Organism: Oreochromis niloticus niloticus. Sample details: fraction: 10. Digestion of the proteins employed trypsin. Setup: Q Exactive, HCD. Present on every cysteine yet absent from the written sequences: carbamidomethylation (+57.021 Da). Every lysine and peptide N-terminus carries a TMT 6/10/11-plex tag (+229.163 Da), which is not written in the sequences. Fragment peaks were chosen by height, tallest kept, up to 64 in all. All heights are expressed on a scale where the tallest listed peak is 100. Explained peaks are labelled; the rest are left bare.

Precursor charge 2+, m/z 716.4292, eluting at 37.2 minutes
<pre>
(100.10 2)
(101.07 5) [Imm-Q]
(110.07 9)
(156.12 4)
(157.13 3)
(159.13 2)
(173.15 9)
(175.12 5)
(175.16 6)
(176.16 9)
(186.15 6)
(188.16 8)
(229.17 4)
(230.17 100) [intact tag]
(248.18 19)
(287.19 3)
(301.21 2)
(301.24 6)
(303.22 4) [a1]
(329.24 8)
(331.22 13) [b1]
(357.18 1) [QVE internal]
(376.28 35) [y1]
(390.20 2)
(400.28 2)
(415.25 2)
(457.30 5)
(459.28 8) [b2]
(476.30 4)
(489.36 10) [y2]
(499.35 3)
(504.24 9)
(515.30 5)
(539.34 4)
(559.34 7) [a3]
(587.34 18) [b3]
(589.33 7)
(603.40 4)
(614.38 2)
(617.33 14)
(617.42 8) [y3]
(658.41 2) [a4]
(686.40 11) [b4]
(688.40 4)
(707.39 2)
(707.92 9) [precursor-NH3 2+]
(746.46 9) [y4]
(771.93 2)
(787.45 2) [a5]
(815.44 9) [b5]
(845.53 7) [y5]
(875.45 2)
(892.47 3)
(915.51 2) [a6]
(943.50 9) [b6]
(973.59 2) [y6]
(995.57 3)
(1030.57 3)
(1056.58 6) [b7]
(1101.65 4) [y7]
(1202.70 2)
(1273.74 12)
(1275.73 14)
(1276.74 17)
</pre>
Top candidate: TQQVEQLK - 0.99
Mods: only the fixed ones
Error: -4.2 ppm
Matched intensity: 55%
Backbone bonds with an ion: 7 of 7
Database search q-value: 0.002
Organism: Oreochromis niloticus
Neutral mass: 1430.844 Da
Peptide ends: one end was not made by the enzyme